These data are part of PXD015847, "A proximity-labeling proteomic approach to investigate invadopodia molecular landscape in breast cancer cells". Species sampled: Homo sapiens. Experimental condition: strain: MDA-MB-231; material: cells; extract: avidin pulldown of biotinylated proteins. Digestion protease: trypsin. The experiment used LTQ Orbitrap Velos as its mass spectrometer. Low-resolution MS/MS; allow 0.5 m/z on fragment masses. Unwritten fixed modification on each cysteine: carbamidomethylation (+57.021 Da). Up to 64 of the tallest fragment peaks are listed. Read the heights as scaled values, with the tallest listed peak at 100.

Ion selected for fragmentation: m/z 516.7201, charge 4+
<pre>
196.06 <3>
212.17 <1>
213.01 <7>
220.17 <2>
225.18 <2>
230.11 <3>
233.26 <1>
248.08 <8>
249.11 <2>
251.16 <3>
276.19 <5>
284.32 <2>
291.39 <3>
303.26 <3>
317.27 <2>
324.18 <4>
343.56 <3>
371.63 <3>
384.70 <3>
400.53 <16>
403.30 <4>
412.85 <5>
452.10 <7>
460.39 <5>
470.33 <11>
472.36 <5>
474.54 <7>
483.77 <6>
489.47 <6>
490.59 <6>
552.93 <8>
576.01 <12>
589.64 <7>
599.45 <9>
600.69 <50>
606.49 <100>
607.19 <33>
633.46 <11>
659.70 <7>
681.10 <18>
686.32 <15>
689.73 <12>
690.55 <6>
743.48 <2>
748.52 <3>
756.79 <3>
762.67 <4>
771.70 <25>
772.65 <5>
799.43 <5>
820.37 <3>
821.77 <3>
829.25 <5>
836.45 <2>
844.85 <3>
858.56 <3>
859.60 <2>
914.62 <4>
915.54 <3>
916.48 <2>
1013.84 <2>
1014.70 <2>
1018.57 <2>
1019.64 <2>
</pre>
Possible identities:
  SCCDYS(fo)LHVDISEWHK, 75%
Peak labels: 220.17 -> a2 | 230.11 -> b2-H2O | 248.08 -> b2 | 284.32 -> y2 | 400.53 -> y6(2+) | 470.33 -> y3 | 576.01 -> y9(2+) or b9(2+) | 599.45 -> y4 | 600.69 -> y14-H2O(3+) or y14-NH3(3+) | 606.49 -> y14(3+) | 633.46 -> b10(2+) | 681.10 -> b11-H2O(2+) or y11-H2O(2+) | 686.32 -> y5 or b5 | 689.73 -> b11(2+) or y11(2+) | 771.70 -> y12(2+) | 799.43 -> y6 | 914.62 -> y7 | 915.54 -> y7 isotope